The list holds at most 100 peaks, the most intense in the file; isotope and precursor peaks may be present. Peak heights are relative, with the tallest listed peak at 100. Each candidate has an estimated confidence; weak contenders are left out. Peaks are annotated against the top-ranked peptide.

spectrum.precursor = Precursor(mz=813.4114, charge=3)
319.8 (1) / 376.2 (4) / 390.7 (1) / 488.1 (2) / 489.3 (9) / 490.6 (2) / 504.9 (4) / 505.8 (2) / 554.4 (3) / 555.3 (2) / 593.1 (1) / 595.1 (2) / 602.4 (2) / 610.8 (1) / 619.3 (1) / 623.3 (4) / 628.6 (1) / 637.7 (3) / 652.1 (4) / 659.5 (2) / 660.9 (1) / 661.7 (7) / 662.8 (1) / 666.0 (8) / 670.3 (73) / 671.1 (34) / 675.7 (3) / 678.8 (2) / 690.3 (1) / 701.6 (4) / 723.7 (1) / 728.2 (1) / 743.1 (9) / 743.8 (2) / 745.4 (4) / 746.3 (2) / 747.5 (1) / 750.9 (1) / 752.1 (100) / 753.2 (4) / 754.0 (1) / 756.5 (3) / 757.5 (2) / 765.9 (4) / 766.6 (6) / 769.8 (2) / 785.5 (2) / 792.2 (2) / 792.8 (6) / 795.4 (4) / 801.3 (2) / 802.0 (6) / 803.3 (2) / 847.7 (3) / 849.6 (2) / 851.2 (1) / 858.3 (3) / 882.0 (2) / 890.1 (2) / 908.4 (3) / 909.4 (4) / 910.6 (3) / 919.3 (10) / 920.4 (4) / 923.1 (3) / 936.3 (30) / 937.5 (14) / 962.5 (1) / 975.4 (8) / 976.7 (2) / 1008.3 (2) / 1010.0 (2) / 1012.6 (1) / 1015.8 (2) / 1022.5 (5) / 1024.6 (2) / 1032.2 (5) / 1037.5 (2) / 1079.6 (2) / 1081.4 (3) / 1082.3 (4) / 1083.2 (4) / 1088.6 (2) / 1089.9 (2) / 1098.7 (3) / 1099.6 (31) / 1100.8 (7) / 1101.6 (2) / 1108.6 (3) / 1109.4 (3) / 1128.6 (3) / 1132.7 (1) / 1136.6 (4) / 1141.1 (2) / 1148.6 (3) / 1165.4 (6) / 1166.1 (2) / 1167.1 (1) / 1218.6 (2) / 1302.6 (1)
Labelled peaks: y1+ 376.2, y2+ 489.3, y3+ 602.4, y4+ 659.5, y8+ 1088.6, y11++ 670.3, y12++ 752.1, b8+ 936.3, b9+ 1099.6, b18++ 975.4, y12-H2O++ 743.1, b8-NH3+ or b17++ 919.3, b8+ isotope 937.5
Peptide call: YQMGDQNVYPGPIDNSGLLK[+229.1629]
Confidence: 0.99
PTMs: a TMT 6/10/11-plex tag on K20 | Formula: C105[13C]4H169N26[15N]O34S | Bonds covered: 7 of 19 | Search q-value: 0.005

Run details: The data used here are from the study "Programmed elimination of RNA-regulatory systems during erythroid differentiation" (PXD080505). Species listed for the study: Homo sapiens and Mus musculus. Digestion of the proteins employed trypsin. Fragmentation mode: CID. Fragments were measured at unit resolution, so match them within 0.5 m/z.